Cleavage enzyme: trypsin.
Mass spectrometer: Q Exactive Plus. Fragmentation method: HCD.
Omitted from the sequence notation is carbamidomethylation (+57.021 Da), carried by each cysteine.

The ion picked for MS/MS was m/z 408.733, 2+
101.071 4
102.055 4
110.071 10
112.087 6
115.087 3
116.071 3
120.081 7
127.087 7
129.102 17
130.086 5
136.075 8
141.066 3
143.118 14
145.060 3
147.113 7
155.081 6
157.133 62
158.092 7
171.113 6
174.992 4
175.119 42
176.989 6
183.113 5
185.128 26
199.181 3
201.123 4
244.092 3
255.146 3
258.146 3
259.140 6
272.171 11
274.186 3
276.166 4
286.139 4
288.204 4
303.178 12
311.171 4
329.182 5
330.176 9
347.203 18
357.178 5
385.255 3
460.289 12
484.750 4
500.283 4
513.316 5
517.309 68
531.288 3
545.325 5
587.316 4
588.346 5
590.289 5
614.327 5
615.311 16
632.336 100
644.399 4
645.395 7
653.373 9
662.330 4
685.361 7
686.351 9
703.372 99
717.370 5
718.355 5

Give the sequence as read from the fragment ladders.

The 2+ precursor ion, m/z 408.733, has neutral mass 815.451 Da.

The y ladder begins at 19.018 (water plus a proton) and is read from the C-terminus:
y1 175.119: +156.101 = R
y2 276.166: +101.047 = T
y3 347.203: +71.037 = A
y4 460.289: +113.086 = L/I
y5 517.309: +57.020 = G
y6 632.336: +115.027 = tentatively D
y7 703.372: +71.036 = A
Step from the last y ion to MH+: 113.09 = L/I

b ladder, read from the N-terminal end, beginning with a proton (1.007):
b2 185.128: +184.121 = a gap that fits A + L/I (order open)
b4 357.178: +172.050 = a gap that fits D + G (order open)

From these steps alone: LA{115.027}GLATR. Any L could be I.

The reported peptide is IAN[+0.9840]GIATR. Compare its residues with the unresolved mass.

115.027: N[+0.9840], 115.027 by calculation
The peptide's calculated mass is 815.450 Da.

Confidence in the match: very strong
Annotation:
* 175.119 = y1
* 276.166 = y2
* 347.203 = y3
* 460.289 = y4
* 517.309 = y5
* 632.336 = y6
* 703.372 = y7
* 185.128 = b2
* 357.178 = b4
* 158.092 = y1-NH3
* 259.140 = y2-NH3
* 330.176 = y3-NH3
* 500.283 = y5-NH3
* 614.327 = y6-H2O
* 615.311 = y6-NH3
* 685.361 = y7-H2O
* 686.351 = y7-NH3
* 157.133 = a2
* 329.182 = a4
* 143.118 = int(GI-CO)
* 171.113 = int(GI)
* 244.092 = int(AN[+0.9840]G)
* 286.139 = int(N[+0.9840]GI)
* 112.087 = imm. R-NH3